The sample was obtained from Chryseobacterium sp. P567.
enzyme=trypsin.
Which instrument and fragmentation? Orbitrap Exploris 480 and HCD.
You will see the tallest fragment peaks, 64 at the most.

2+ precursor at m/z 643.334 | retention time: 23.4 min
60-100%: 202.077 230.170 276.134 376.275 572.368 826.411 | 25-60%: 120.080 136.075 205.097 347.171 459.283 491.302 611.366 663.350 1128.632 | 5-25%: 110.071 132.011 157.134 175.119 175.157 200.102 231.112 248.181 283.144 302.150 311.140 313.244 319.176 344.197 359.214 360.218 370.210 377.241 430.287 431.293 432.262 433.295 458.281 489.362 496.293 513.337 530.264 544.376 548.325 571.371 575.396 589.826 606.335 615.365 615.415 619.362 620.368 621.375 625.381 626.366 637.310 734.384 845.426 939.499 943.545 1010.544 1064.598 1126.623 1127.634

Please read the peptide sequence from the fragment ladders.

The uncharged mass of the precursor at m/z 643.334 (2+) is 1284.653 Da.

From a start of water plus a proton (19.018), the y ions read from the C-terminal end:
y1 376.275: +357.257 = K(+229.16)
y2 491.302: +115.027 = D
y3 606.335: +115.033 = D
y4 663.350: +57.015 = G
y5 826.411: +163.061 = Y
y6 939.499: +113.088 = L/I
y7 1010.544: +71.045 = A
The whole peptide (MH+) lies 275.12 above the last y ion, matching a gap that may be F + Q (this step gives no order)

b series, read from the N-terminus, starting from a proton (1.007):
b2 205.097: +204.090 = a gap that may be F + G (this step gives no order)
b3 276.134: +71.037 = A
b4 347.171: +71.037 = A

These steps get as far as [204.090]AALYGDDK(+229.16), leaving the gaps open. Leu and Ile weigh the same, so both are written L.

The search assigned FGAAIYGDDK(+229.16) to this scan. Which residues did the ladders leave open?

FG accounts for the 204.090 gap (calc. 204.090).
The whole peptide comes to 1284.655 Da, against 1284.653 measured.

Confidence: 0.99
Fragment annotation:
376.28: y1 +K(+229.16)
491.30: y2 +D
606.34: y3 +D
663.35: y4 +G
826.41: y5 +Y
939.50: y6 +I
1010.54: y7 +A
205.10: b2 +FG
276.13: b3 +A
347.17: b4 +A
319.18: a4
200.10: internal GAA
120.08: immonium F
136.08: immonium Y
230.17: whole tag